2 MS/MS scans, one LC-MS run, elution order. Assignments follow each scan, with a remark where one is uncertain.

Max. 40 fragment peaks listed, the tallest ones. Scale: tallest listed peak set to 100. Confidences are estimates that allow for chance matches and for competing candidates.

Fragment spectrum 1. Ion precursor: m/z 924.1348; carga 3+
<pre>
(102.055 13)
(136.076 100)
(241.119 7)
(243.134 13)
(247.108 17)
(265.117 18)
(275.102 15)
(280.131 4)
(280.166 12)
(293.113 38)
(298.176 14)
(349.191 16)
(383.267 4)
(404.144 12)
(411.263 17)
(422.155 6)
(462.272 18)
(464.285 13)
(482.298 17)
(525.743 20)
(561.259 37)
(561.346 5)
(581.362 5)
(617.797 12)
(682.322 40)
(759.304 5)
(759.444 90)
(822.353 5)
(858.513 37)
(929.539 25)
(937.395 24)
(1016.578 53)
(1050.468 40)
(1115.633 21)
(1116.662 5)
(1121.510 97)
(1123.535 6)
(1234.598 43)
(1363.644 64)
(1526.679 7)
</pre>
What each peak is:
y(3) +AMK	349.191
y(4) +L	462.272
y(5) +V	561.346
y(7) +PT	759.444
y(8) +V	858.513
y(9) +A	929.539
y(10) +S	1016.578
y(11) +V	1115.633
b(2) +[Delta:H(2)C(2)]-VD	241.119
b(7)	822.353
b(8) +D	937.395
b(9) +L	1050.468
b(9)(2+)	525.743
b(10) +A	1121.510
b(10)(2+)	561.259
b(11) +I	1234.598
b(11)(2+)	617.797
b(12) +E	1363.644
b(12)(2+)	682.322
b(13) +Y	1526.679
int. IE	243.134
int. EY-CO	265.117
int. EY-H2O	275.102
int. VPT-H2O	280.166
int. EY	293.113
int. VPT	298.176
int. EYE-H2O	404.144
int. PTVL	411.263
int. EYE	422.155
int. PTVLA	482.298
imm(E)	102.055
imm(Y)	136.076
Best hit: [Delta:H(2)C(2)]-VDIDDHTDLAIEYEVSAVPTVLAMK [0.60]

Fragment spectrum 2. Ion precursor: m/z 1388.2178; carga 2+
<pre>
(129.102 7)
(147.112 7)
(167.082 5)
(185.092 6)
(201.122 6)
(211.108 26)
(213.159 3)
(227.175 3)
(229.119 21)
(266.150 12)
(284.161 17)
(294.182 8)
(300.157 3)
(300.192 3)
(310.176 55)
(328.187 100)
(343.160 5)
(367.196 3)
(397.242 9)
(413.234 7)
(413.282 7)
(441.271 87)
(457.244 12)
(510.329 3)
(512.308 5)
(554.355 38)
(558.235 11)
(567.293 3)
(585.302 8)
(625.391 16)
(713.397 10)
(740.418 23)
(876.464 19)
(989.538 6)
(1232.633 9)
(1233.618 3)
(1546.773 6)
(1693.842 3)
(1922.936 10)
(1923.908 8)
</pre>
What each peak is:
y(1) +K	147.112
y(2) +F	294.182
y(3) +Y	457.244
y(4) +Q	585.302
y(5) +K	713.397
y(6) +Y	876.464
y(7) +I	989.538
y(9) +NE	1232.633
y(12) +NTV	1546.773
y(13) +F	1693.842
y(15) +ND	1922.936
b(2) +[Delta:H(2)C(2)]-TT	229.119
b(3) +V	328.187
b(4) +L	441.271
b(5) +L	554.355
b(6) +A	625.391
b(7) +D	740.418
y(1)-H2O	129.102
y(4)-H2O	567.293
b(2)-H2O	211.108
b(3)-H2O	310.176
a(2)	201.122
a(3)	300.192
int. VL	213.159
int. LL	227.175
int. LAD	300.157
int. DIN	343.160
Best hit: [Delta:H(2)C(2)]-TTVLLADINDFNTVNEIYKQYFK [0.90]
Share of listed intensity explained: 84%

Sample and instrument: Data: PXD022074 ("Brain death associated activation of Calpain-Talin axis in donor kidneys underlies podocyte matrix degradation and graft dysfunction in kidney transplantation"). Species of origin: Homo sapiens. Experimental condition: run type: fraction series; material: kidney cortex biopsy, pooled; fraction: gel slice 23. Peptides were generated by digestion with trypsin. The spectra were recorded on Q Exactive HF.